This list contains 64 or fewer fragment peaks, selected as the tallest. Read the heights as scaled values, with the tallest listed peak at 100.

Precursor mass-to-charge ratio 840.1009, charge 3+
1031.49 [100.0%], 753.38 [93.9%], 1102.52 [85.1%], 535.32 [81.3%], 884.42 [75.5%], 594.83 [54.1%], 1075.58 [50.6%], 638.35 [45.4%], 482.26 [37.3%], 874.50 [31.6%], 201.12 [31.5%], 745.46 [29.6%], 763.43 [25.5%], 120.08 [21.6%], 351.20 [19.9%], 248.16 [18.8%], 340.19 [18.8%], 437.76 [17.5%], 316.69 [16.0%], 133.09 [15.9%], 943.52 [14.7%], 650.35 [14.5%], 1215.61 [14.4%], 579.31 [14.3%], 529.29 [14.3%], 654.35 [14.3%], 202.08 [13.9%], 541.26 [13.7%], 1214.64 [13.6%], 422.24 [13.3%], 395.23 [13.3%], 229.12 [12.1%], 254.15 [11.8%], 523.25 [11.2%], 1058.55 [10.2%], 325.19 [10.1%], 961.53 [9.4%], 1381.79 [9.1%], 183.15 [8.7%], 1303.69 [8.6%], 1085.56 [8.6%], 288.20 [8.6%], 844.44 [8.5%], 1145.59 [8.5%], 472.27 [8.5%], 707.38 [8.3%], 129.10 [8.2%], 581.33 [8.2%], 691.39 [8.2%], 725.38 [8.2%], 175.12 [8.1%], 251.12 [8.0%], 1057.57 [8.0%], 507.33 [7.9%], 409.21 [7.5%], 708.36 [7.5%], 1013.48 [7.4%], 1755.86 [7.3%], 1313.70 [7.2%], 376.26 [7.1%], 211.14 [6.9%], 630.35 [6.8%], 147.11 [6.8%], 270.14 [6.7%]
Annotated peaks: [(147.11, "y(1) +K"), (248.16, "y(2) +T"), (395.23, "y(3) +F"), (482.26, "y(4) +S"), (581.33, "y(5) +V"), (638.35, "y(6) +G"), (753.38, "y(7) +N(+0.98)"), (884.42, "y(8) +M"), (1031.49, "y(9) +F"), (1102.52, "y(10) +A"), (1215.61, "y(11) +L"), (1755.86, "y(16)"), (1145.59, "y(22)++"), (229.12, "b(2) +DL"), (579.31, "b(6)"), (650.35, "b(7) +A"), (763.43, "b(8) +L"), (1303.69, "b(13)"), (129.10, "y(1)-H2O"), (1013.48, "y(9)-H2O"), (201.12, "a(2)"), (183.15, "int(LP-CO)"), (202.08, "int(SN)"), (211.14, "int(LP)"), (254.15, "int(PGV)"), (325.19, "int(PGVA)"), (340.19, "int(PLE)"), (351.20, "int(PPGV)"), (422.24, "int(PPGVA)"), (535.32, "int(PPGVAL)"), (541.26, "int(PLESN)"), (654.35, "int(PLESNL)"), (120.08, "imm. F")]
Peptide candidates: {"DLPPGVALPLESNLAFMN(+0.98)GVSFTK": 0.99}
Chemical formula: C115H180N26O35S
Monoisotopic mass: 2517.2825 Da
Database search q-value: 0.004
Source protein: Iron-sulfur cluster assembly factor IBA57, mitochondrial (IBA57, Q5T440)
Location: 234-257
Precursor neutral mass: 2517.281 Da
Order not shown by the fragments: D1-L2, P3-V6, P9-N13

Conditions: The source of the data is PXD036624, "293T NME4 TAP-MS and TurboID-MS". Biological source: Homo sapiens. Sample conditions: strain: HEK293T; material: cells; treatment: bait: NME4. Protease for the digest: trypsin. Peptides were fragmented with HCD and the spectra were recorded on Q Exactive HF.